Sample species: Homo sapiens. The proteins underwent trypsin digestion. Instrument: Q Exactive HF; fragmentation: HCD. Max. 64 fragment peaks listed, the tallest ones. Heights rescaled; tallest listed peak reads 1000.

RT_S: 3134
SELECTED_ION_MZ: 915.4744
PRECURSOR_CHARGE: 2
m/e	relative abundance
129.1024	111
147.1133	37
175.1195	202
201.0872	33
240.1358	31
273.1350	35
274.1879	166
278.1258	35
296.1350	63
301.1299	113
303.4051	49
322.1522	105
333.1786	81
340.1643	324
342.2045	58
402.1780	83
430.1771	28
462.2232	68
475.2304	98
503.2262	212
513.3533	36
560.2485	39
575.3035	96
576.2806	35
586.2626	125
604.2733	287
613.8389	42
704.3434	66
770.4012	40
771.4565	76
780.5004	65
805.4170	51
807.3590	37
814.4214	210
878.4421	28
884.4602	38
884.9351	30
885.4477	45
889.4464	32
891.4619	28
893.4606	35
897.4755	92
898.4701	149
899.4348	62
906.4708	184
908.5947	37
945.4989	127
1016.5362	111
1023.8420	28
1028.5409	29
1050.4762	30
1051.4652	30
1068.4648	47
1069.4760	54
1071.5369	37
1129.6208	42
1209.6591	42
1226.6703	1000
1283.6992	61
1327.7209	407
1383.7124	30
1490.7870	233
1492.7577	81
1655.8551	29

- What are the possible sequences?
  TTHYTPLAC[+71.0371]GSNPLKR, 90%

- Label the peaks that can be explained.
  175.1195 [y1], 513.3533 [y4], 771.4565 [y7], 945.4989 [y8], 1016.5362 [y9], 1129.6208 [y10], 1226.6703 [y11], 613.8389 [y11++], 1327.7209 [y12], 1490.7870 [y13], 340.1643 [b3], 503.2262 [b4], 604.2733 [b5], 814.4214 [b7], 885.4477 [b8], 1209.6591 [y11-NH3], 805.4170 [y14-H2O++], 322.1522 [b3-H2O], 586.2626 [b5-H2O], 475.2304 [a4], 576.2806 [a5], 906.4708 [precursor-H2O++], 273.1350 [int HY-CO], 301.1299 [int HY], 402.1780 [int THY]